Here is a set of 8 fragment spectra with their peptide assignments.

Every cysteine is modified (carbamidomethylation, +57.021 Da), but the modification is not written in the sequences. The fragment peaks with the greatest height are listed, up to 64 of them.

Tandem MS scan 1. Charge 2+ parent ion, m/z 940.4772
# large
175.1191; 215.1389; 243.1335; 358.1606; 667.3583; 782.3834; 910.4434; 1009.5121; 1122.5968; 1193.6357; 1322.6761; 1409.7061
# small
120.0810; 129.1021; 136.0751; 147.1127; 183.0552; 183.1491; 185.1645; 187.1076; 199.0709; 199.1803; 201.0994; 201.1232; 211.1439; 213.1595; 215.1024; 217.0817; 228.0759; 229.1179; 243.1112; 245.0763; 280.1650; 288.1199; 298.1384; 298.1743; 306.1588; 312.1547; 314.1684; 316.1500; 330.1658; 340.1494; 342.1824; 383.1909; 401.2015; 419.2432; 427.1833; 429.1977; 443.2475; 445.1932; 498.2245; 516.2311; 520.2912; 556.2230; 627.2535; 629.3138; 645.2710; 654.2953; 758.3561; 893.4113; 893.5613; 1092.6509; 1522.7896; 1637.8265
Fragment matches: y_1 +R = 175.1191, y_2 +M = 306.1588, y_3 +L = 419.2432, y_4 +T = 520.2912, y_5 +F = 667.3583, y_6 +D = 782.3834, y_7 +Q = 910.4434, y_8 +V = 1009.5121, y_9 +I = 1122.5968, y_10 +A = 1193.6357, y_11 +E = 1322.6761, y_12 +S = 1409.7061, y_13 +L = 1522.7896, y_14 +D = 1637.8265, b_2 +LE = 243.1335, b_3 +D = 358.1606, b_7 = 758.3561, y_7-NH3 = 893.4113, b_3-H2O = 340.1494, a_2 = 215.1389, a_3 = 330.1658, int(IV-CO) = 185.1645, int(SE-H2O) = 199.0709, int(LS) = 201.1232, int(IV) = 213.1595, int(SE) = 217.0817, int(DL) = 229.1179, int(ED) = 245.0763, int(SEA) = 288.1199, int(DLS-H2O) = 298.1384, int(EAI) = 314.1684, int(DLS) = 316.1500, int(LSEA) = 401.2015, int(EDLS) = 445.1932, imm. F = 120.0810
Likeliest peptide: LEDLSEAIVQDFTLMR
Assignment confidence: 0.99
Elemental formula: C82H134N20O28S; Precursor error: +0.1 ppm; Backbone bonds with an ion: 14 of 15

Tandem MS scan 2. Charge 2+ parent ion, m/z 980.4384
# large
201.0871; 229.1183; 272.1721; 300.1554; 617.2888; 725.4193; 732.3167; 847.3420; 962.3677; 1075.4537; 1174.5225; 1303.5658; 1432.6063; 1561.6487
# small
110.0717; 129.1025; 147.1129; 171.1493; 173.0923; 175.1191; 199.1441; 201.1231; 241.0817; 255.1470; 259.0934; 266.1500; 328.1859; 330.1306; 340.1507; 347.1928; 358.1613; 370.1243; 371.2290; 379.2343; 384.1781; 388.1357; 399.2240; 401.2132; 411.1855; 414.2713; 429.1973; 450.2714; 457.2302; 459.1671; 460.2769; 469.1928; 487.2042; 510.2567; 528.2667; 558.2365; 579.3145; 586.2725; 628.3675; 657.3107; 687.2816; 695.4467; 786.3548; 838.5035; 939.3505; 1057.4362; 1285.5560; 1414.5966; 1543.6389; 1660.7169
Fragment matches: y_1 +R = 175.1191, y_2 +P = 272.1721, y_3 +E = 401.2132, y_5 +SE = 617.2888, y_6 +D = 732.3167, y_7 +D = 847.3420, y_8 +D = 962.3677, y_9 +L = 1075.4537, y_10 +V = 1174.5225, y_11 +E = 1303.5658, y_12 +E = 1432.6063, y_13 +E = 1561.6487, y_14 +V = 1660.7169, b_2 +AE = 201.0871, b_3 +V = 300.1554, b_4 +V = 399.2240, b_5 +E = 528.2667, b_6 +E = 657.3107, b_7 +E = 786.3548, y_2-NH3 = 255.1470, y_9-H2O = 1057.4362, y_11-H2O = 1285.5560, y_12-H2O = 1414.5966, y_13-H2O = 1543.6389, b_5-H2O = 510.2567, a_2 = 173.0923, a_4 = 371.2290, int(VV-CO) = 171.1493, int(VV) = 199.1441, int(EV-CO) = 201.1231, int(EV) = 229.1183, int(EE-H2O) = 241.0817, int(EE) = 259.0934, int(EVV) = 328.1859, int(VEE-H2O) = 340.1507, int(VEE) = 358.1613, int(EEE-H2O) = 370.1243, int(EEE) = 388.1357, int(EVVE) = 457.2302, int(VEEE) = 487.2042
Likeliest peptide: AEVVEEEVLDDDSEEPR
Assignment confidence: 0.99
Elemental formula: C80H126N20O37; Precursor error: +1.5 ppm; Backbone bonds with an ion: 14 of 16

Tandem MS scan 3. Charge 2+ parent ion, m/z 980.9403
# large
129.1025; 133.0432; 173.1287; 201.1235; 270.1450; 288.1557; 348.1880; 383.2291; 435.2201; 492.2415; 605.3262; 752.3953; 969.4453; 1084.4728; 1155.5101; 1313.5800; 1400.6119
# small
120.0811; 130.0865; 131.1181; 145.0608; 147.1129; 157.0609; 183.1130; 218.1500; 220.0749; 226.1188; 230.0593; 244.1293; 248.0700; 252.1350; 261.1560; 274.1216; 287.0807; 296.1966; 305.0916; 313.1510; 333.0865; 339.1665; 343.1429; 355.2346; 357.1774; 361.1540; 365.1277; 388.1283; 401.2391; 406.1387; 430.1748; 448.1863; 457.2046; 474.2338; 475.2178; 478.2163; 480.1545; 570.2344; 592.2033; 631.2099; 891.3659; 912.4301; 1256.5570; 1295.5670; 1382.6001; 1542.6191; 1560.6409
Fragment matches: y_1 +K = 147.1129, y_2 +N = 261.1560, y_3 +S = 348.1880, y_4 +S = 435.2201, y_5 +G = 492.2415, y_6 +I = 605.3262, y_7 +F = 752.3953, y_8 +C = 912.4301, y_9 +G = 969.4453, y_10 +D = 1084.4728, y_11 +A = 1155.5101, y_12 +T = 1256.5570, y_13 +G = 1313.5800, y_14 +S = 1400.6119, y_15 +C = 1560.6409, b_2 +SI = 201.1235, b_3 +S = 288.1557, b_4 +L = 401.2391, y_1-H2O = 129.1025, y_1-NH3 = 130.0865, y_2-NH3 = 244.1293, y_5-H2O = 474.2338, y_5-NH3 = 475.2178, y_13-H2O = 1295.5670, y_14-H2O = 1382.6001, y_15-H2O = 1542.6191, b_2-H2O = 183.1130, b_3-H2O = 270.1450, b_4-H2O = 383.2291, a_2 = 173.1287, int(SG) = 145.0608, int(CS-CO) = 220.0749, int(CS-H2O) = 230.0593, int(CS) = 248.0700, int(LC) = 274.1216, int(CSG-H2O) = 287.0807, int(CSG) = 305.0916, int(DGC) = 333.0865, int(SLC-H2O) = 343.1429, int(SLC) = 361.1540, int(GCF) = 365.1277, int(CSGT) = 406.1387, int(SLCS) = 448.1863, int(DGCF) = 480.1545, imm. F = 120.0811, imm. C(cam) = 133.0432
Likeliest peptide: SISLCSGTADGCFIGSSNK
Assignment confidence: 0.99
Elemental formula: C79H129N23O31S2; Precursor error: -0.3 ppm; Backbone bonds with an ion: 17 of 18

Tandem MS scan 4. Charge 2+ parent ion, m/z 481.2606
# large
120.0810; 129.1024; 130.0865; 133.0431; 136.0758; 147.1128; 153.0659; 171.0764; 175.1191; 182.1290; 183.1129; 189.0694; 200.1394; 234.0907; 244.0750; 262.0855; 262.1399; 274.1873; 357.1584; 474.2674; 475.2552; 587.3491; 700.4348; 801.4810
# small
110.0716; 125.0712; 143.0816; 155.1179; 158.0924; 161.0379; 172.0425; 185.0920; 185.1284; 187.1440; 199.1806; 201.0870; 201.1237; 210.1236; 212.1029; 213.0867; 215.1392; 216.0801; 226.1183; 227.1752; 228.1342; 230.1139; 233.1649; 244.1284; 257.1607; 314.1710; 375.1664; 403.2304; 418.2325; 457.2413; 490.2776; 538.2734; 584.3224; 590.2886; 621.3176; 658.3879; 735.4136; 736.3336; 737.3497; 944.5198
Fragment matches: y_1 +R = 175.1191, y_2 +V = 274.1873, y_3 +E = 403.2304, y_4 +A = 474.2674, y_5 +L = 587.3491, y_6 +L = 700.4348, y_7 +T = 801.4810, b_2 +CT = 262.0855, b_3 +L = 375.1664, y_1-NH3 = 158.0924, y_2-NH3 = 257.1607, y_4-NH3 = 457.2413, b_2-H2O = 244.0750, b_3-H2O = 357.1584, a_1 = 133.0431, a_2 = 234.0907, int(LA) = 185.1284, int(TL-CO) = 187.1440, int(LL-CO) = 199.1806, int(AE) = 201.0870, int(TL) = 215.1392, int(LL) = 227.1752, int(LAE) = 314.1710
Likeliest peptide: CTLLAEVR
Assignment confidence: 0.99
Elemental formula: C40H72N12O13S; Precursor error: +0.4 ppm; Backbone bonds with an ion: 7 of 7

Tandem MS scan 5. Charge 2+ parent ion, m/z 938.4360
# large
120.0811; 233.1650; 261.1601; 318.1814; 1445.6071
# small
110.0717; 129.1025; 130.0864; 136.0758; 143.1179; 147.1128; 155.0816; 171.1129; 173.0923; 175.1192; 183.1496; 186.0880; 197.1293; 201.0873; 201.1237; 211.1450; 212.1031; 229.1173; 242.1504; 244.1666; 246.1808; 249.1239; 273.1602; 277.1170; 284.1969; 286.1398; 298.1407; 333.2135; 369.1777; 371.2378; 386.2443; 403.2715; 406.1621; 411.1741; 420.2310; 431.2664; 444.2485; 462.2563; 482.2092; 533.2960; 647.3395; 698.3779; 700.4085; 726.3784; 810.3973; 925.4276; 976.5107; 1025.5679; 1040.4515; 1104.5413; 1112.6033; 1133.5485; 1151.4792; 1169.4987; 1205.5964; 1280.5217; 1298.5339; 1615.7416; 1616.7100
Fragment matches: y_1 +K = 147.1128, y_2 +V = 246.1808, y_3 +S = 333.2135, y_4 +E = 462.2563, y_5 +A = 533.2960, y_6 +N = 647.3395, y_7 +Y = 810.3973, y_8 +D = 925.4276, y_9 +D = 1040.4515, y_10 +E = 1169.4987, y_11 +E = 1298.5339, y_12 +F = 1445.6071, b_2 +FL = 261.1601, b_3 +G = 318.1814, b_4 +L = 431.2664, y_1-H2O = 129.1025, y_1-NH3 = 130.0864, y_4-H2O = 444.2485, y_10-H2O = 1151.4792, y_11-H2O = 1280.5217, a_2 = 233.1650, a_4 = 403.2715, int(LG-CO) = 143.1179, int(LG) = 171.1129, int(AE-CO) = 173.0923, int(NA) = 186.0880, int(AE) = 201.0873, int(FE-CO) = 249.1239, int(FE) = 277.1170, int(LGL) = 284.1969, int(FEE) = 406.1621, imm. F = 120.0811, imm. Y = 136.0758
Likeliest peptide: FLGLFEEDDYNAESVK
Assignment confidence: 0.99
Elemental formula: C85H122N18O30; Precursor error: +0.0 ppm; Backbone bonds with an ion: 14 of 15

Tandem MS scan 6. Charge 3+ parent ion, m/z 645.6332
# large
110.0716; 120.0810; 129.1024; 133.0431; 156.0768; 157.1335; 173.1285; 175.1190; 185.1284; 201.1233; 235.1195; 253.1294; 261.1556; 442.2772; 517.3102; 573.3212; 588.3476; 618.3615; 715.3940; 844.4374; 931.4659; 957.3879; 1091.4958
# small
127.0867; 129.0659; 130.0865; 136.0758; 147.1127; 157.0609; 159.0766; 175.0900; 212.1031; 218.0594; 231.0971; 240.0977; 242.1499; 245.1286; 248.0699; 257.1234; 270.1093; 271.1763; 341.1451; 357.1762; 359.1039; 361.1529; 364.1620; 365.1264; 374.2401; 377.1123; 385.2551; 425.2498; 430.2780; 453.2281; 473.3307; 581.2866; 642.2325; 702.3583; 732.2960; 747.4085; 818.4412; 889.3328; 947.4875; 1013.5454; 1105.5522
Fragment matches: y_1 +R = 175.1190, y_4 +AAI = 430.2780, y_5 +S = 517.3102, y_6 +A = 588.3476, b_2 +CG = 218.0594, b_3 +F = 365.1264, b_6 +VHM = 732.2960, y_2-NH3 = 271.1763, a_1 = 133.0431, int(MQT) = 361.1529, imm. H = 110.0716, imm. F = 120.0810
Likeliest peptide: CGFVHMQTEEQASAAIR
Assignment confidence: 0.90
Elemental formula: C80H127N25O27S2; Precursor error: +0.2 ppm; Backbone bonds with an ion: 7 of 16

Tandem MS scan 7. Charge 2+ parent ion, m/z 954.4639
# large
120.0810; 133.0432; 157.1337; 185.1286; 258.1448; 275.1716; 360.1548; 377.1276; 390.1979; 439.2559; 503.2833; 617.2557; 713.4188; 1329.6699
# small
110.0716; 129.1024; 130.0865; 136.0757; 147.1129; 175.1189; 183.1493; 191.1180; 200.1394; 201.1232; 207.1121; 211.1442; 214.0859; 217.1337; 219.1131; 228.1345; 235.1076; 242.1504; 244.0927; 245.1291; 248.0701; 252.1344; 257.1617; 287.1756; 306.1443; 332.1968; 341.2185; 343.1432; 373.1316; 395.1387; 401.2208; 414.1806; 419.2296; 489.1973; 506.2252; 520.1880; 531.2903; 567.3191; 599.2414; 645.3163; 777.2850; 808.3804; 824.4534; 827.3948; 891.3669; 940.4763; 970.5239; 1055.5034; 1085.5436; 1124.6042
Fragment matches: y_1 +K = 147.1129, y_2 +Q = 275.1716, y_3 +D = 390.1979, y_4 +I = 503.2833, y_6 +PI = 713.4188, y_8 +EQ = 970.5239, y_9 +D = 1085.5436, y_11 +PF = 1329.6699, b_2 +IA = 185.1286, b_3 +F = 332.1968, b_4 +S = 419.2296, y_1-H2O = 129.1024, y_1-NH3 = 130.0865, y_2-H2O = 257.1617, y_2-NH3 = 258.1448, y_7-NH3 = 824.4534, b_4-H2O = 401.2208, a_2 = 157.1337, int(PI-CO) = 183.1493, int(AF-CO) = 191.1180, int(FS-CO) = 207.1121, int(PI) = 211.1442, int(PF-CO) = 217.1337, int(AF) = 219.1131, int(FS) = 235.1076, int(DQ) = 244.0927, int(PF) = 245.1291, int(SC) = 248.0701, int(AFS) = 306.1443, int(PFD) = 360.1548, int(FSC-H2O) = 377.1276, int(FSC) = 395.1387, int(PIID) = 439.2559, int(PFDE) = 489.1973, int(CPFD) = 520.1880, int(PFDEQ) = 617.2557, imm. F = 120.0810, imm. C(cam) = 133.0432
Likeliest peptide: IAFSCPFDEQPIIDQK
Assignment confidence: 0.99
Elemental formula: C86H130N20O27S; Precursor error: -0.1 ppm; Backbone bonds with an ion: 11 of 15

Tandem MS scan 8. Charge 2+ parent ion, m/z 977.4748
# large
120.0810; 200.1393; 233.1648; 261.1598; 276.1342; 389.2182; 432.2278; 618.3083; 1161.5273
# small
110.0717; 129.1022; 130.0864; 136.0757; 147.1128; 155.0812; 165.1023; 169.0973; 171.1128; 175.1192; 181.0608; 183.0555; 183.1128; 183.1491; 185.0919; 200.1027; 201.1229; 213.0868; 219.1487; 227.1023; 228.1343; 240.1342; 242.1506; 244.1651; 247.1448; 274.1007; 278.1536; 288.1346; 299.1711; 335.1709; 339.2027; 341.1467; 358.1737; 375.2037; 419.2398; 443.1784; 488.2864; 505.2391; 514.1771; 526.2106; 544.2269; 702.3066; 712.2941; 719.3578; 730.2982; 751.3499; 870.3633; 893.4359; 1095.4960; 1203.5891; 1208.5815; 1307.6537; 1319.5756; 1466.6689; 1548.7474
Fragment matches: y_1 +K = 147.1128, y_2 +M = 278.1536, y_3 +G = 335.1709, y_4 +P = 432.2278, y_5 +W = 618.3083, y_6 +T = 719.3578, y_10 = 1161.5273, y_13 +FGT = 1466.6689, b_2 +IF = 261.1598, b_3 +Q = 389.2182, b_4 +V = 488.2864, y_1-H2O = 129.1022, y_1-NH3 = 130.0864, a_2 = 233.1648, int(PG) = 155.0812, int(PS) = 185.0919, int(QV-CO) = 200.1393, int(VF-CO) = 219.1487, int(QV) = 228.1343, int(VF) = 247.1448, int(FQ) = 276.1342, int(TW) = 288.1346, int(FQV) = 375.2037, int(PSEE) = 443.1784, int(PSEET) = 544.2269, imm. F = 120.0810
Likeliest peptide: IFQVFGTPSEETWPGMK
Assignment confidence: 0.99
Elemental formula: C91H132N20O26S; Precursor error: +0.4 ppm; Backbone bonds with an ion: 10 of 16

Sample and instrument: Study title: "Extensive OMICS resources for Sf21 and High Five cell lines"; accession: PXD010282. The study's record names Spodoptera frugiperda and Trichoplusia ni. Digestion enzyme: trypsin. Fragments with a clear isotope pattern were recalculated as singly charged ions.